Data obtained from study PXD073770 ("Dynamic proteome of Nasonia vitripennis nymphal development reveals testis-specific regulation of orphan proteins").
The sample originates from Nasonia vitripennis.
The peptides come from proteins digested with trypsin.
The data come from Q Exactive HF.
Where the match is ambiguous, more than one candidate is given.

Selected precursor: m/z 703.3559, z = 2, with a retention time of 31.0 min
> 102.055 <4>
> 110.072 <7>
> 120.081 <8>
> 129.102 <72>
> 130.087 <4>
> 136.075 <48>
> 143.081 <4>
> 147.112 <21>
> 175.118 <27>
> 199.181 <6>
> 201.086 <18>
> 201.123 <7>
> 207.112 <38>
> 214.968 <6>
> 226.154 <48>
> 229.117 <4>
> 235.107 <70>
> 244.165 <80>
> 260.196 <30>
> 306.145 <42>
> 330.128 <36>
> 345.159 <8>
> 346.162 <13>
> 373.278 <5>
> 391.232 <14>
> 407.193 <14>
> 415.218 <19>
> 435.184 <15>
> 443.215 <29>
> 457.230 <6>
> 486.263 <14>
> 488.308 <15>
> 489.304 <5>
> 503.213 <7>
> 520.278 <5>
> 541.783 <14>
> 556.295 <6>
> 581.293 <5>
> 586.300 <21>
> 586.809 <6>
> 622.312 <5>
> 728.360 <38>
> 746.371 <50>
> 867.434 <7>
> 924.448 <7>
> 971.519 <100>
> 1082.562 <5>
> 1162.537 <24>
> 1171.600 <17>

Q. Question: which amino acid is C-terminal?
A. Residue: lysine (K).

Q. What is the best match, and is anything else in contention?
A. YAAEPKPEEFPK, 99%

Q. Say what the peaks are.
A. 971.519 [y8]; 244.165 [y2]; 129.102 [y1-H2O]; 235.107 [b2]; 746.371 [y6]; 136.075 [imm. Y]; 226.154 [y2-H2O]; 306.145 [b3]; 728.360 [y6-H2O]; 207.112 [a2]; 1162.537 [b10]; 147.112 [y1]; 586.300 [y10(2+)]; 201.086 [internal AE]; 1171.600 [y10]; 435.184 [b4]; 541.783 [y9-H2O(2+)]; 486.263 [y8(2+)]; 407.193 [a4]; 391.232 [y3]; 120.081 [imm. F]; 503.213 [internal PEEF]; 581.293 [internal PKPEE]; 1082.562 [y9-H2O]; 520.278 [y4]; 130.087 [y1-NH3]; 143.081 [internal AA]; 102.055 [imm. E]

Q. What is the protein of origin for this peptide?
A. Phosphoglycerate mutase (A0A7M7G4Q8), residues 142 to 153.

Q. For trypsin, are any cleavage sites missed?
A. No, none.

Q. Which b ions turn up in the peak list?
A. b2, b3, b4 and b10.